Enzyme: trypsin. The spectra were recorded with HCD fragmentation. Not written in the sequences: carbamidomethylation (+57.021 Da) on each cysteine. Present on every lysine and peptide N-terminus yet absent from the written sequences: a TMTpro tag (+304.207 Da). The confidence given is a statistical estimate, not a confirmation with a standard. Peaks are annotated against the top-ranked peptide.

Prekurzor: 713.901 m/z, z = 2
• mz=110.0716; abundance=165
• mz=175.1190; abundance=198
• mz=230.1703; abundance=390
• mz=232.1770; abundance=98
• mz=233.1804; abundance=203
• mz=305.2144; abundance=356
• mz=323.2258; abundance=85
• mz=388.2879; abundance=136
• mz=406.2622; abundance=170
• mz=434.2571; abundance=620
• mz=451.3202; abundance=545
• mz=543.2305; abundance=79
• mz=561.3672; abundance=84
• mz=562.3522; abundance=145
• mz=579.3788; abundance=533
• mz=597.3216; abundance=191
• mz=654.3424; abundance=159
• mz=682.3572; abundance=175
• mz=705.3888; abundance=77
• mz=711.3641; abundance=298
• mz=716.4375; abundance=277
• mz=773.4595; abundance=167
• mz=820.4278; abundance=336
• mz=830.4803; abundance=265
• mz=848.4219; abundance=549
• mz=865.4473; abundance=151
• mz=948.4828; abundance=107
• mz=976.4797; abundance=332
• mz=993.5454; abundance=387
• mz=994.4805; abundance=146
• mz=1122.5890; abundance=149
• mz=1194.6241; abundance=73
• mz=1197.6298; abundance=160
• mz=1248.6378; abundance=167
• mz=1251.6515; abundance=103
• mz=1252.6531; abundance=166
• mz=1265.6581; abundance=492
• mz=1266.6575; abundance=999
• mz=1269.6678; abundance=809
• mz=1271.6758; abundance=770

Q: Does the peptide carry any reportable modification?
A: None.

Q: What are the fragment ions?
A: 451.32 [y1 +K], 579.38 [y2 +Q], 716.44 [y3 +H], 773.46 [y4 +G], 830.48 [y5 +G], 993.55 [y6 +Y], 434.26 [b1 +E], 597.32 [b2 +Y], 654.34 [b3 +G], 711.36 [b4 +G], 848.42 [b5 +H], 976.48 [b6 +Q], 561.37 [y2-H2O], 562.35 [y2-NH3], 406.26 [a1], 820.43 [a5], 948.48 [a6], 705.39 [p-NH3^2+], 110.07 [immonium H], 305.21 [tag ion]

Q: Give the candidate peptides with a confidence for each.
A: EYGGHQK - 99%

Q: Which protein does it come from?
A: Target of rapamycin complex subunit LST8 (MLST8, Q9BVC4, Homo sapiens), residues 307 to 313.

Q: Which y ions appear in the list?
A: y1, y2, y3, y4, y5 and y6.

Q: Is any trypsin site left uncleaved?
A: No.